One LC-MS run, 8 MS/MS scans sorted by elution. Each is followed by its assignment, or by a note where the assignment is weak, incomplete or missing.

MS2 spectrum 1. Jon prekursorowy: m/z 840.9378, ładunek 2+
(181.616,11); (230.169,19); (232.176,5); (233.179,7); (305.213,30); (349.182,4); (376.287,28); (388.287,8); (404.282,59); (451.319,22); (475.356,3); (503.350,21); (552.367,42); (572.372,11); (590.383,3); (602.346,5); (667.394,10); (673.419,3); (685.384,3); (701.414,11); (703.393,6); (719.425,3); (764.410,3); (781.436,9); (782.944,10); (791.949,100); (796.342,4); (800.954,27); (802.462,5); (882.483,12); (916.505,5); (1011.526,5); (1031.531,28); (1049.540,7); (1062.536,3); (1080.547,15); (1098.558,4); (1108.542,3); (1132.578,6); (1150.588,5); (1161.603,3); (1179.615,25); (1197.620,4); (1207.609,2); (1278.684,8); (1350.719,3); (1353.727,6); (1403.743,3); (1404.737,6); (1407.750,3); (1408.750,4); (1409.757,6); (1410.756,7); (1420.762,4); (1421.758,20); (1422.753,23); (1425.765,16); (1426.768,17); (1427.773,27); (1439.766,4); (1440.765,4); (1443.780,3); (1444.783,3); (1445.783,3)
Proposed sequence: [TMTpro]-VVS[Phospho]ETNDTK[TMTpro]
Match confidence: fairly confident
Next best: [TMTpro]-VVSET[Phospho]NDTK[TMTpro] - doubtful
These differ only in where the modification sits.
Calculated monoisotopic mass: 1679.8628 Da
Share of listed intensity explained: 58%
Protein match: Keratin, type I cytoskeletal 18 (KRT18, P05783)
Species: Homo sapiens
Peak labels for the first candidate:
305.213  intact tag
376.287  a1
404.282  b1
451.319  y1
475.356  a2
503.350  b2
552.367  y2
572.372  b3-98
667.394  y3
701.414  b4-98
764.410  y4-17
781.436  y4
791.949  precursor-98^2+
802.462  b5-98
882.483  y5
916.505  b6-98
1011.526  y6
1031.531  b7-98
1080.547  y7-98
1132.578  b8-98
1179.615  y8-98

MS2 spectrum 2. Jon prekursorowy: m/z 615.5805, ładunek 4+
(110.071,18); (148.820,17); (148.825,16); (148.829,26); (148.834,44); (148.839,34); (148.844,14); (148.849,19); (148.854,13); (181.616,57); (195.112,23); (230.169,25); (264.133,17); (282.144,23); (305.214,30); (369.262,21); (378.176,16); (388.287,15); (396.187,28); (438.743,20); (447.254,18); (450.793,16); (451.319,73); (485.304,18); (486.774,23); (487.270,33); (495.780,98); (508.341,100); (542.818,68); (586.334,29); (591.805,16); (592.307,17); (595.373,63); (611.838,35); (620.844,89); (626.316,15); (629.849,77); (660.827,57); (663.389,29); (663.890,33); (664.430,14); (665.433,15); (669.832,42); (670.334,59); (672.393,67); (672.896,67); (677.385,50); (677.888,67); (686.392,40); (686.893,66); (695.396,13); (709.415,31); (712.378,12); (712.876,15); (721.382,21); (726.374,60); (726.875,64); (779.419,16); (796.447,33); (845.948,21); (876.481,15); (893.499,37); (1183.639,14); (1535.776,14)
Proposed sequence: [TMTpro]-K[TMTpro]YS[Phospho]DSSLPPSNSGK[TMTpro]
Match confidence: confident
Calculated monoisotopic mass: 2458.2927 Da
Share of listed intensity explained: 58%
Protein match: AT-rich interactive domain-containing protein 2 (ARID2, Q68CP9)
Species: Homo sapiens
Peak labels:
195.112  int PP
264.133  int PPS-18
282.144  int PPS
305.214  intact tag
369.262  b1^2+
396.187  int PPSN
438.743  y6-17^2+
447.254  y6^2+
450.793  b2^2+
451.319  y1
485.304  b3-98^2+
486.774  y7-18^2+
487.270  y7-17^2+
495.780  y7^2+
508.341  y2
542.818  b4-98^2+
586.334  b5-98^2+
591.805  b4^2+
592.307  b4^2+ M+1
595.373  y3
626.316  b5-18^2+
629.849  b6-98^2+
669.832  b6-18^2+
670.334  b6-18^2+ M+1
686.392  b7-98^2+
686.893  b7-98^2+ M+1
709.415  y4
726.374  b7-18^2+
726.875  b7-18^2+ M+1
779.419  y5-17
796.447  y5
876.481  y6-17
893.499  y6

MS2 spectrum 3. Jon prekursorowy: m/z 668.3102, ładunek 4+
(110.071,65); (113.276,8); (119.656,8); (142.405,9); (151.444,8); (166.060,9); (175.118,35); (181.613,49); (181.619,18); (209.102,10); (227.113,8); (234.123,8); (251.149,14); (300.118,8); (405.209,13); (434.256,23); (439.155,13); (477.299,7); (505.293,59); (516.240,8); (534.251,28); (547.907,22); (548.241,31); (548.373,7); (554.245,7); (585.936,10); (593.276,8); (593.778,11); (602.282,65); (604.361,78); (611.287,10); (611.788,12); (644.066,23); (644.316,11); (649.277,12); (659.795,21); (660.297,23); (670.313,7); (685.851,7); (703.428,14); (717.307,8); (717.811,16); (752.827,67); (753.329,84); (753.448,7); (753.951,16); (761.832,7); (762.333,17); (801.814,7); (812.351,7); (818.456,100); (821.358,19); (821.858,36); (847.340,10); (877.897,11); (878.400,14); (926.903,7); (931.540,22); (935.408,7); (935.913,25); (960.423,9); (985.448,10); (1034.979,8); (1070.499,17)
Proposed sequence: [TMTpro]-EAVVDLHADDSRIS[Phospho]EDETER
Match confidence: leaning
Next best: [TMTpro]-EAVVDLHADDS[Phospho]RISEDETER - doubtful
These differ only in where the modification sits.
Protein match: Apoptotic chromatin condensation inducer in the nucleus (ACIN1, Q9UKV3)
Species: Homo sapiens
Peak labels for the first candidate:
110.071  immonium H
175.118  y1
209.102  int HA
251.149  int LH
405.209  y3
434.256  b1
439.155  int HADD
477.299  a2
505.293  b2
516.240  y4-18
534.251  y4
602.282  y10-98^2+
604.361  b3
649.277  y5
659.795  y11-98^2+
660.297  y11-98^2+ M+1
703.428  b4
717.307  y12-98^2+
752.827  y13-98^2+
753.329  y13-98^2+ M+1
801.814  y13^2+
818.456  b5
821.358  y14-98^2+
821.858  y14-98^2+ M+1
847.340  y7-98
877.897  y15-98^2+
878.400  y15-98^2+ M+1
931.540  b6
935.408  y16-98^2+
960.423  y8-98

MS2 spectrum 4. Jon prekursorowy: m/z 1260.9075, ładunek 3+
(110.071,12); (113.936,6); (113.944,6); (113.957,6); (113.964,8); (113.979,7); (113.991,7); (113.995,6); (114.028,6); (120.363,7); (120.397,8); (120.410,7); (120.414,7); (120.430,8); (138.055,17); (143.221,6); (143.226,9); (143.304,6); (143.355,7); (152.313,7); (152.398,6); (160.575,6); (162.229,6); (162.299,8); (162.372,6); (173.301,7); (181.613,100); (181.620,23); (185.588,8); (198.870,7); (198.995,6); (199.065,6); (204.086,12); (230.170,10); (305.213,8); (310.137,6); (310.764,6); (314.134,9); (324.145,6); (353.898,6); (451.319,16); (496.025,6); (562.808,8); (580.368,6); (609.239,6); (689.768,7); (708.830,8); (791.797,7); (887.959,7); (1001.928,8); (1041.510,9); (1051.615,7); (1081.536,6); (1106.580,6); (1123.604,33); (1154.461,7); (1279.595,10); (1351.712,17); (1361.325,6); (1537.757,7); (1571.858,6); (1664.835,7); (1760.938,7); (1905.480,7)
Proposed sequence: [TMTpro]-REFITGDVEPTDAESEWHS[Phospho]ENEEEEK[TMTpro]
Match confidence: fairly confident
Calculated monoisotopic mass: 3779.6973 Da
Share of listed intensity explained: 21%
Protein match: Nucleosome assembly protein 1-like 4 (NAP1L4, Q99733)
Species: Homo sapiens
Peak labels:
110.071  immonium H
305.213  intact tag
451.319  y1
580.368  y2
708.830  y9-98^2+
1081.536  y6
1106.580  b7-17
1123.604  b7
1279.595  y8-98
1351.712  b9
1664.835  b12

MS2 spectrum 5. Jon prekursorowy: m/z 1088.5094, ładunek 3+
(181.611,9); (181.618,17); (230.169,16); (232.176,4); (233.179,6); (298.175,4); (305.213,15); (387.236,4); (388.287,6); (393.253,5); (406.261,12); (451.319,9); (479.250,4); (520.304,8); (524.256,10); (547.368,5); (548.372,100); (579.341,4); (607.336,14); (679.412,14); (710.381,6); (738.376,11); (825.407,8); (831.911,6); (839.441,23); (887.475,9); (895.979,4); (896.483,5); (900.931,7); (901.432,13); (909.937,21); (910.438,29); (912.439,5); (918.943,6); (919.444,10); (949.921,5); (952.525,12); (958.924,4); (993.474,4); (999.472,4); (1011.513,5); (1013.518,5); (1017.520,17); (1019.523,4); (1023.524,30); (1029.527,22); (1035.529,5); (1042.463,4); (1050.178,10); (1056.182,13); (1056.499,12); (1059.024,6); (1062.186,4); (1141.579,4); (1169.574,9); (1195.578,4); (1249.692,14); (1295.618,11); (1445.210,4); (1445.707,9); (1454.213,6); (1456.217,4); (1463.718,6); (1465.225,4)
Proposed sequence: [TMTpro]-TNSMSSSGLGS[Phospho]PNRSS[Phospho]PSIIC[Carbamidomethyl]MPK[TMTpro]
Match confidence: fairly confident
Next best: [TMTpro]-TNSMSSSGLGS[Phospho]PNRS[Phospho]SPSIIC[Carbamidomethyl]MPK[TMTpro] - doubtful
These differ only in where the modification sits.
Calculated monoisotopic mass: 3262.5084 Da
Share of listed intensity explained: 46%
Protein match: CCR4-NOT transcription complex subunit 2 (CNOT2, Q9NZN8)
Species: Homo sapiens
Peak labels for the first candidate:
298.175  int PSI
305.213  intact tag
406.261  b1
451.319  y1
520.304  b2
548.372  y2
579.341  a3
607.336  b3
679.412  y3
710.381  a4
738.376  b4
825.407  b5
831.911  b14-98^2+
839.441  y4
912.439  b6
952.525  y5
958.924  b16-98^2+
999.472  b7
1056.499  b8
1141.579  a9
1169.574  b9
1249.692  y8
1295.618  b11-98

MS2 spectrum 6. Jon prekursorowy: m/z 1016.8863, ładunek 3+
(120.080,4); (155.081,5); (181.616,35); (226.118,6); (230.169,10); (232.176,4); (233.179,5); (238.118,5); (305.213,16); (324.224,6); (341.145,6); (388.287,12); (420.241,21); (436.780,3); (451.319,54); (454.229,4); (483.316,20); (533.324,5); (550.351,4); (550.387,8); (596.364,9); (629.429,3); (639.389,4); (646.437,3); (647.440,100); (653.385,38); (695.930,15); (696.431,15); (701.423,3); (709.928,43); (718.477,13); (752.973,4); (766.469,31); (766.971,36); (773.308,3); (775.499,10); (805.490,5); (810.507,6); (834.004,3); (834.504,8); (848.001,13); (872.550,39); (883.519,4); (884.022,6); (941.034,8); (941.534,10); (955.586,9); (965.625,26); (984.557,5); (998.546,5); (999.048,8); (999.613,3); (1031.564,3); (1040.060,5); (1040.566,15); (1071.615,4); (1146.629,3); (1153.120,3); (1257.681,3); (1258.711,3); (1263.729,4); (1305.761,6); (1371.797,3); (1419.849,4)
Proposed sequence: [TMTpro]-DLK[TMTpro]PENILYADDT[Phospho]PGAPVK[TMTpro]
Match confidence: confident
Calculated monoisotopic mass: 3047.6402 Da
Share of listed intensity explained: 74%
Protein match: Ribosomal protein S6 kinase alpha-4 (RPS6KA4, O75676)
Species: Homo sapiens
Peak labels:
155.081  int PG
226.118  int PGA
305.213  intact tag
324.224  y3^2+
341.145  int PEN
420.241  b1
436.780  y6^2+
451.319  y1
454.229  int PENI
483.316  b3^2+
533.324  b2
550.387  y2
596.364  b5^2+
629.429  y3-18
647.440  y3
653.385  b6^2+
709.928  b7^2+
718.477  y4
766.469  b8^2+
766.971  b8^2+ M+1
775.499  y5
848.001  b9^2+
872.550  y6
883.519  b10^2+
884.022  b10^2+ M+1
941.034  b11^2+
941.534  b11^2+ M+1
955.586  y7-98
965.625  b3
998.546  b12^2+
999.048  b12^2+ M+1
1040.060  b13-98^2+
1305.761  b6

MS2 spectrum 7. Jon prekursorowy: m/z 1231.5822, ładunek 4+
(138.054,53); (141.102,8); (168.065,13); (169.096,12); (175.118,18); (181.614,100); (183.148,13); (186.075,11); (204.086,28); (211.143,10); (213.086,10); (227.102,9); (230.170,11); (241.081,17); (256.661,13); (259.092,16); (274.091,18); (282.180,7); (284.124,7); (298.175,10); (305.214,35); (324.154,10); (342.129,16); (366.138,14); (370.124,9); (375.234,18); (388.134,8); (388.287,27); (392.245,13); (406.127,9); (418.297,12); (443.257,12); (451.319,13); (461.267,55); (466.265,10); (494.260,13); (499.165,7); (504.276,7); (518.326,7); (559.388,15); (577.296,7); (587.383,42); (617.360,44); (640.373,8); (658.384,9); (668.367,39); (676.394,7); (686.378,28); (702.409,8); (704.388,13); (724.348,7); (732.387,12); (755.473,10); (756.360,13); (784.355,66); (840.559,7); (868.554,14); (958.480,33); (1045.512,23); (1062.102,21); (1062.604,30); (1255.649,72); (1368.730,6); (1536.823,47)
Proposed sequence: [TMTpro]-SS[Phospho]PQPPEGLTEM[Oxidation]EEEEEEEQDPGK[TMTpro]PALPLSPEDLESLR
Match confidence: fairly confident
Calculated monoisotopic mass: 4922.3077 Da
Share of listed intensity explained: 56%
Protein match: Interleukin-17 receptor A (IL17RA, Q96F46)
Species: Homo sapiens
Peak labels:
175.118  y1
282.180  int PAL
284.124  int PEG
298.175  int PLS
305.214  intact tag
324.154  int PPE
342.129  int PED
370.124  int EEE-18
375.234  y3
388.134  int EEE
392.245  b1
406.127  int EM[Oxidation]E
461.267  b2-98
494.260  int PPEGL
504.276  y4
587.383  int PGK[TMTpro]
617.360  y5
686.378  b4-98
702.409  int DPGK[TMTpro]
732.387  y6
755.473  int PGK[TMTpro]PA
756.360  a4
784.355  b4
868.554  int PGK[TMTpro]PAL
958.480  y8
1045.512  y9
1062.102  y17^2+
1062.604  y17^2+ M+1
1255.649  y11
1368.730  y12
1536.823  y14

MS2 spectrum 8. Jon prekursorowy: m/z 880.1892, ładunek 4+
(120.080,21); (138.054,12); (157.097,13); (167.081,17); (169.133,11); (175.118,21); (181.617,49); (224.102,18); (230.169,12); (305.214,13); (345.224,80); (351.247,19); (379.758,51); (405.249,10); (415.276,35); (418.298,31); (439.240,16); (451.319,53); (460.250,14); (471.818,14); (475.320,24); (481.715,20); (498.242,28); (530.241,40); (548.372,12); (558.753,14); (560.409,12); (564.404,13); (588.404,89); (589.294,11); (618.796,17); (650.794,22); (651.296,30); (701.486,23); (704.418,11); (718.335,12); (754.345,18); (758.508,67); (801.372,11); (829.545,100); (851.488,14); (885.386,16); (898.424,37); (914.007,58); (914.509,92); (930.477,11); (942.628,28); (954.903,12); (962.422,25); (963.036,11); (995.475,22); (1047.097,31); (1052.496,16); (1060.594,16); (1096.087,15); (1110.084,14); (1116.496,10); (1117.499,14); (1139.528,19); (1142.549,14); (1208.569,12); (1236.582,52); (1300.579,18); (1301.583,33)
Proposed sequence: [TMTpro]-LGLLGALMAEDGVRGS[Phospho]PPVPSGPPM[Oxidation]EEDGLR
Match confidence: confident
Calculated monoisotopic mass: 3516.7318 Da
Share of listed intensity explained: 65%
Protein match: Sentrin-specific protease 3 (SENP3, Q9H4L4)
Species: Homo sapiens
Peak labels:
157.097  int GV
175.118  y1
305.214  intact tag
345.224  y3
418.298  b1
460.250  y4
475.320  b2
481.715  y8^2+
498.242  y9-64^2+
530.241  y9^2+
558.753  y10^2+
560.409  a3
588.404  b3
589.294  y5
618.796  y12-64^2+
650.794  y12^2+
651.296  y12^2+ M+1
701.486  b4
718.335  y6
758.508  b5
801.372  y7-64
829.545  b6
898.424  y8-64
914.007  b16-98^2+
914.509  b16-98^2+ M+1
942.628  b7
962.422  y8
995.475  y9-64
1052.496  y10-64
1060.594  b19-98^2+
1116.496  y10
1139.528  y11-64
1236.582  y12-64
1300.579  y12

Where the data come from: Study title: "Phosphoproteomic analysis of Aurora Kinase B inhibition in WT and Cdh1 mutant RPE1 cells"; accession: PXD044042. Sample organism: Homo sapiens. The study asks how inhibition of Aurora kinase B with barasertib changes protein phosphorylation in wild-type and Cdh1 mutant RPE1 cells. Conditions were multiplexed with TMT16 labelling, and phosphopeptides were enriched and analysed; both runs hold the pooled labelled mix. Conditions of this sample: strain: RPE1; material: cells; tmt mix: wild type and Cdh1 mutant, barasertib and untreated. Enzymatic digestion was performed using trypsin. The measurements used Orbitrap Eclipse as the mass spectrometer and HCD for fragmentation.